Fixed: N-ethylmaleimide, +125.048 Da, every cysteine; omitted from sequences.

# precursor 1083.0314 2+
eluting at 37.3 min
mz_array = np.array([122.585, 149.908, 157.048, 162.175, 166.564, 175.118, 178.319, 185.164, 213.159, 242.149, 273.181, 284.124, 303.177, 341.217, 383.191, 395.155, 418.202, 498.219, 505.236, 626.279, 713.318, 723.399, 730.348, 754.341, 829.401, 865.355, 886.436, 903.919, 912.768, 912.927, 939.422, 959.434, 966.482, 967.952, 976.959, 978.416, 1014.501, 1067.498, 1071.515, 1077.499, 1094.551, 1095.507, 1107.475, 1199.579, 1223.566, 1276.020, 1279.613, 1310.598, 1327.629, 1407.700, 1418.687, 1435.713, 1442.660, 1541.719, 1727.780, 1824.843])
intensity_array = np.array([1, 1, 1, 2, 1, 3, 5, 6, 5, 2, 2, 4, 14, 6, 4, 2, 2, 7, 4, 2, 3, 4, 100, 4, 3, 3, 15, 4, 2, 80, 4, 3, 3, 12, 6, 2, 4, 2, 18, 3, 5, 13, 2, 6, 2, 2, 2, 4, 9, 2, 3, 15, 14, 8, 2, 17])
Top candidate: VLQPGEVDQQGQGVPQSDQR, confident, 99%
Calculated monoisotopic mass: 2164.0509 Da | Intensity explained: 87% | Bonds covered: 16 of 19 | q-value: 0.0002 | Measured neutral mass: 2164.048 Da
Fragment annotation: y1 = 175.12; a2 = 185.16; b2 = 213.16; LQ internal = 242.15; PGE internal = 284.12; y2 = 303.18; b3 = 341.22; PGEV internal = 383.19; y3 = 418.20; PGEVD internal = 498.22; y4 = 505.24; PGEVDQ internal = 626.28; y6-NH3 = 713.32; b7 = 723.40; y6 = 730.35; y7 = 829.40; y8 = 886.44; y17-H2O++ = 903.92; y17++ = 912.93; b9 = 966.48; y18-H2O++ = 967.95; y18++ = 976.96; y9 = 1014.50; y10 = 1071.52; b10 = 1094.55; y11 = 1199.58; b12 = 1279.61; y12-NH3 = 1310.60; y12 = 1327.63; b14-NH3 = 1418.69; b14 = 1435.71; y13 = 1442.66; y14 = 1541.72; y16 = 1727.78; y17 = 1824.84

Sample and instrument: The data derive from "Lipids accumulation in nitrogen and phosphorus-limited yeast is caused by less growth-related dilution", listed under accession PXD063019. Species in the dataset: Yarrowia lipolytica and Rhodotorula toruloides. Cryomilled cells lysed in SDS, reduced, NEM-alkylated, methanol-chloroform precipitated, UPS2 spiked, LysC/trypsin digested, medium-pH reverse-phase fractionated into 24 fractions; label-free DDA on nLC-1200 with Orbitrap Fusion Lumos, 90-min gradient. Recorded for this sample: strain: IFO0880; material: cells; method: label-free data-dependent acquisition, Orbitrap Fusion Lumos. The digestion used trypsin. Dissociation method: HCD.